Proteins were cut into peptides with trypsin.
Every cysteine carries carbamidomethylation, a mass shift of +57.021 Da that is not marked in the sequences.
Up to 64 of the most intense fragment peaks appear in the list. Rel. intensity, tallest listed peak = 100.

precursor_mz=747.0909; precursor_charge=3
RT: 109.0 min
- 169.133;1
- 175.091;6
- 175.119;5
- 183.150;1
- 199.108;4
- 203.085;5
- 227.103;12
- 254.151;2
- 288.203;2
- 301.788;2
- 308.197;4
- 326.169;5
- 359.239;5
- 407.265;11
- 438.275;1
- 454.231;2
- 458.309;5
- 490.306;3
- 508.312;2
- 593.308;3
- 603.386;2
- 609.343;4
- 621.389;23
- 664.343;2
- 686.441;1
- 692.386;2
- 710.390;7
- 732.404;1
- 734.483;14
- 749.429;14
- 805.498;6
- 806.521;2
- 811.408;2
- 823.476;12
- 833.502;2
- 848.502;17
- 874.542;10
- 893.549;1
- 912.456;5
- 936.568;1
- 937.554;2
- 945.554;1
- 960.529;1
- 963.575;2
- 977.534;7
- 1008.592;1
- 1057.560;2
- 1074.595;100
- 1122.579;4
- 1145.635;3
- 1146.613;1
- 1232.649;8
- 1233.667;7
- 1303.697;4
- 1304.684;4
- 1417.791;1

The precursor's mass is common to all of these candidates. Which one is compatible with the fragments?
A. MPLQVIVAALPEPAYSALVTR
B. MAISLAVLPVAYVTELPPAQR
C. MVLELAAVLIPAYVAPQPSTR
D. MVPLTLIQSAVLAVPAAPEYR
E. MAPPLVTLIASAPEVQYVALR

The answer is E. b and y ion matches: 2 for A, 2 for B, 1 for C, 1 for D and 16 for E.

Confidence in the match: very high
Annotation: a_2 at 175.09; y_1 at 175.12; internal PE-CO at 199.11; b_2 at 203.09; internal PE at 227.10; y_2 at 288.20; internal PPL at 308.20; internal PEV at 326.17; y_3 at 359.24; internal PPLV at 407.27; internal PEVQ at 454.23; y_4 at 458.31; internal PPLVT at 508.31; b_6 at 609.34; b_7-H2O at 692.39; b_7 at 710.39; y_6-NH3 at 732.40; y_6 at 749.43; b_8 at 823.48; y_7 at 848.50; b_9 at 936.57; y_8 at 977.53; y_9-NH3 at 1057.56; y_9 at 1074.60; y_10 at 1145.64; y_11 at 1232.65; y_12 at 1303.70
Probable second peptide in the scan: ESSLVAIFGVDPITFAPYASR [z=3] - y_5 at 593.31; y_6 at 664.34; y_7 at 811.41; y_8 at 912.46